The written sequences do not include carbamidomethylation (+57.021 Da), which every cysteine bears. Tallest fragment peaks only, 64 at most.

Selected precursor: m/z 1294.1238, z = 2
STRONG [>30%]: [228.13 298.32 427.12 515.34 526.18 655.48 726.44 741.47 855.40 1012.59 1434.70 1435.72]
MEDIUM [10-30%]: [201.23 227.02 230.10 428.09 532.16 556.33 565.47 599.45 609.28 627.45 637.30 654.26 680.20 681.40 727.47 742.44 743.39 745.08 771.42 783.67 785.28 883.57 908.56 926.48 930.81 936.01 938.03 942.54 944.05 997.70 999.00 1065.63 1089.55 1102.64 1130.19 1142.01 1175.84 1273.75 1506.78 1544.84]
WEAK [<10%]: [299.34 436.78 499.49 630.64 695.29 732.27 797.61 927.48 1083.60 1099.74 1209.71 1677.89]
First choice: [Carbamyl]-IAEPEAEVEAAPEPVAAEPEPAAEK
Match confidence: 25%
Ion assignments: 228.13 b2, 515.34 y5, 565.47 b5-H2O, 627.45 y6-NH3, 654.26 b6, 741.47 y7, 742.44 y7 M+1, 1012.59 y10, 1434.70 y14

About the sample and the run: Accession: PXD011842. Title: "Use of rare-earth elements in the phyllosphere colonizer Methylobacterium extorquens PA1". The sample material stems from Methylorubrum extorquens PA1. Peptides were produced with trypsin as the protease. For these measurements the instrument was Orbitrap Fusion and fragmentation was done by HCD. MS2 resolution: low (0.5 m/z tolerance).